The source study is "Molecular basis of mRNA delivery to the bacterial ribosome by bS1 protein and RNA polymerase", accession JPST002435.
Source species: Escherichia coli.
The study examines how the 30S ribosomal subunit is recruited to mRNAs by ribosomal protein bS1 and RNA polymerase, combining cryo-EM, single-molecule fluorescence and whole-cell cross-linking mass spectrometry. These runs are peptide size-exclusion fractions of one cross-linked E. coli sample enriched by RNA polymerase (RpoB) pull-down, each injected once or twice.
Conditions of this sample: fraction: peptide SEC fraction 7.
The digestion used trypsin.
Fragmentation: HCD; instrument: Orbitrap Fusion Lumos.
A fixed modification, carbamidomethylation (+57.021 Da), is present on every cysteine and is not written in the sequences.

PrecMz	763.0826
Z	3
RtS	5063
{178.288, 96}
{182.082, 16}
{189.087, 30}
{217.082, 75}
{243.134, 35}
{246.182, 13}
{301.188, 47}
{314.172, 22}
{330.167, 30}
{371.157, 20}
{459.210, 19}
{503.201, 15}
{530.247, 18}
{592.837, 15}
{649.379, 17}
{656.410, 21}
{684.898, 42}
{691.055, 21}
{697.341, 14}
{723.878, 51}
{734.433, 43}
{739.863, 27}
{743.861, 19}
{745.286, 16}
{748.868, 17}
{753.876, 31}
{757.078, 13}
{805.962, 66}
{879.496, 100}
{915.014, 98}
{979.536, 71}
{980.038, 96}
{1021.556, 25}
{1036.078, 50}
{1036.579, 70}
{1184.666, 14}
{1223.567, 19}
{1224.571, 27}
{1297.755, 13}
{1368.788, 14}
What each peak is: 246.18 (y2 +VK); 1184.67 (y10); 592.84 (y10(2+)); 1297.76 (y11 +L); 649.38 (y11(2+)); 1368.79 (y12 +A); 684.90 (y12(2+)); 734.43 (y13(2+) +V); 805.96 (y14(2+) +E[Methyl]); 879.50 (y15(2+) +F); 915.01 (y16(2+) +A); 979.54 (y17(2+) +E); 1036.08 (y18(2+) +L); 691.06 (y18(3+)); 217.08 (b2 +SE); 330.17 (b3 +L); 459.21 (b4 +E); 530.25 (b5 +A); 189.09 (a2); 757.08 (prec-H2O(3+)); 243.13 (int EL); 314.17 (int LEA); 980.04 (y17(2+) isotope); 1036.58 (y18(2+) isotope)
Call: SELEAFE[Methyl]VALENVRPTVE[Methyl]VK
Match confidence: 35%
Alternatives: SELEAFE[Methyl]VALE[Methyl]NVRPTVEVK (prob. 35%); SELEAFE[Methyl]VALENVR[Methyl]PTVEVK (prob. 15%)
From protein: Small ribosomal subunit protein uS7 (rpsG, P66607); Protein's organism: Escherichia coli; Neutral mass: 2286.226 Da